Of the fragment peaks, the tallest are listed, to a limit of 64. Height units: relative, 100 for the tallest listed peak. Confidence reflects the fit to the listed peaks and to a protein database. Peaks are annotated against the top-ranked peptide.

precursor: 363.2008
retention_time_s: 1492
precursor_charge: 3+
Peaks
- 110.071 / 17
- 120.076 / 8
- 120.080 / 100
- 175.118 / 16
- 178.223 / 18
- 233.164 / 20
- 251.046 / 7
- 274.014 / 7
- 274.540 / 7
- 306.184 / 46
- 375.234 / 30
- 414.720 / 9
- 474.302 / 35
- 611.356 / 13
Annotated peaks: 175.118: y1 +R | 375.234: y3 +LS | 474.302: y4 +V | 611.356: y5 +H | 306.184: y5++ | 233.164: a2 | 110.071: imm. H | 120.080: imm. F
What it could be:
- FLSEHVLSR, secure, 98%
Formula: C49H78N14O14; Calculated monoisotopic mass: 1086.5822 Da; Matched intensity: 83%; Cleavages seen: 4 of 8; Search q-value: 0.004; Measured neutral mass: 1086.581 Da; Order not shown by the fragments: F1-E4, L7-S8

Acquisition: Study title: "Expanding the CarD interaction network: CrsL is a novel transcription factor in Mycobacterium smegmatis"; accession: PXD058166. Sample organism: Mycolicibacterium smegmatis. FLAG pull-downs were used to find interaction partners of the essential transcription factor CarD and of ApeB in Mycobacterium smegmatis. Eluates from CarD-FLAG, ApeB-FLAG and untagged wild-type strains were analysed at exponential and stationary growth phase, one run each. Conditions of this sample: material: cells; genotype: wild type (untagged); time: stationary phase (24 h); medium: Middlebrook 7H9 with 0.2% glycerol and 0.05% Tween 80; extract: anti-FLAG immunoprecipitation eluate. Proteins were proteolysed with trypsin. Which instrument and fragmentation? Orbitrap Fusion Lumos and HCD.